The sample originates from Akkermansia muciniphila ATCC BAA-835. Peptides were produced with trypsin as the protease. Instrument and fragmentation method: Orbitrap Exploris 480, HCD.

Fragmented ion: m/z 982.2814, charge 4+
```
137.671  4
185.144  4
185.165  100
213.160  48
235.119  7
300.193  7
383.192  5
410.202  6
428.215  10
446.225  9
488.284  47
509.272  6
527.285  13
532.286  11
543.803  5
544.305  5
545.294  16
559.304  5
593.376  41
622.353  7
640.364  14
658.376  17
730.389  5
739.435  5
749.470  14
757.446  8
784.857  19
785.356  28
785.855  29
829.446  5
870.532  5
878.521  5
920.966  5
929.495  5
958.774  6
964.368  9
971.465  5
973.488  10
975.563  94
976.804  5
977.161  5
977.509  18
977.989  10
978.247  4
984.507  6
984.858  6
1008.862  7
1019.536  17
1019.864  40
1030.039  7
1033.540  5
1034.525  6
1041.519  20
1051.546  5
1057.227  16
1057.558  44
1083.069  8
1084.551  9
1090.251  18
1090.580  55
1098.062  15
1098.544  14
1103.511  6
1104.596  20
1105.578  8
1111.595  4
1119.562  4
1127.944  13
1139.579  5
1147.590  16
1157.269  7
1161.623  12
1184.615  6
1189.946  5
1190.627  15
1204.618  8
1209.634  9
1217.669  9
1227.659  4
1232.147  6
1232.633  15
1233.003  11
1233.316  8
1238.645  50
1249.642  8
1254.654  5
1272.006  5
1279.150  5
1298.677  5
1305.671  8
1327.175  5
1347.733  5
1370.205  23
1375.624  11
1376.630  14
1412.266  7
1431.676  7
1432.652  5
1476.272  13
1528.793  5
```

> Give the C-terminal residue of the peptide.
Residue: lysine (K).

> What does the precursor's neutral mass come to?
3925.096 Da, calculated as (m/z − 1.00728) × 4.

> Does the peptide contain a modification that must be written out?
None to report.

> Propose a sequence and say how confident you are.
LVSGSTLVIPARPGDKFEPEKSAAEELEPEGVPHIVK
Assignment confidence: 99%
Not ruled out: none found

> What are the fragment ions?
593.376	y5
749.470	y7
878.521	y8
975.563	y9
488.284	y9^2
1104.596	y10
1217.669	y11
1030.039	y19^2
1232.147	y22^2
1528.793	y28^2
1019.536	y28^3
1057.227	y29^3
1090.251	y30^3
1127.944	y31^3
1161.623	y32^3
1209.634	y34^3
1238.645	y35^3
213.160	b2
300.193	b3
545.294	b6
658.376	b7
757.446	b8
870.532	b9
1111.595	b21^2
1190.627	b23^2
1476.272	b28^2
984.507	b28^3
1189.946	b34^3
1227.659	b35^3
543.803	y10-H2O^2
527.285	b6-H2O
640.364	b7-H2O
739.435	b8-H2O
185.165	a2
235.119	internal PH
383.192	internal PEGV
544.305	y10-H2O^2 isotope
1019.864	y28^3 isotope
1057.558	y29^3 isotope
1090.580	y30^3 isotope

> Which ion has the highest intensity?
Identity of m/z 185.165: a2 - the first 2 residues (LV), charge 1+, minus CO.

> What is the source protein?
Peptidoglycan-binding LysM (Amuc_0657, B2UPV9), residues 186 to 222.

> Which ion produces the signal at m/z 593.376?
That peak, m/z 593.376, is y5: the last 5 residues (PHIVK), charge 1+.

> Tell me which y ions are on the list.
y5, y7, y8, y9, y10, y11, y19, y22, y28, y29, y30, y31, y32, y34 and y35.